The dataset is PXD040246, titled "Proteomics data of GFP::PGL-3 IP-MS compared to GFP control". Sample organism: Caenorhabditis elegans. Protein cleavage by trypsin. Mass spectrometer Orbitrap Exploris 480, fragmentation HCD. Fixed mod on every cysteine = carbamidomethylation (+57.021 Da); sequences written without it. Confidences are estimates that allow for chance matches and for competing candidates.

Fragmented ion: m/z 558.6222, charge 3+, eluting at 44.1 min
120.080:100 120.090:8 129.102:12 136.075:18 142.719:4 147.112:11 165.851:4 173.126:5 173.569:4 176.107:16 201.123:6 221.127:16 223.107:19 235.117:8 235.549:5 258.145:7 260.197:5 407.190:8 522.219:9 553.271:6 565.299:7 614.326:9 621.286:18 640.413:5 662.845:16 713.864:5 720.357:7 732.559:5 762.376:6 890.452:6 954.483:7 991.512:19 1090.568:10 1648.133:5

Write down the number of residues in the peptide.
Length: 15 residues.

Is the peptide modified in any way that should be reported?
No modification to report.

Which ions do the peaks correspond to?
Imm-F	120.080
y1-18	129.102
y1	147.112
internal VT-28	173.126
internal VT	201.123
a2	221.127
internal PH	235.117
y2-18	258.145
y3	407.190
y4	522.219
y11^2+	614.326
y5	621.286
y12^2+	662.845
y6	720.357
y8	890.452
b9	954.483
y9	991.512
y10	1090.568

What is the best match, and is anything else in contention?
FTTPHVTGLVVDMEK
Certainty: confident, 99%

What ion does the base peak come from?
You are looking at Imm-F at m/z 120.080, which corresponds to the immonium ion of phenylalanine.

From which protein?
RSD-2 domain-containing protein (rsd-2, Q9XUE3), residues 668 to 682.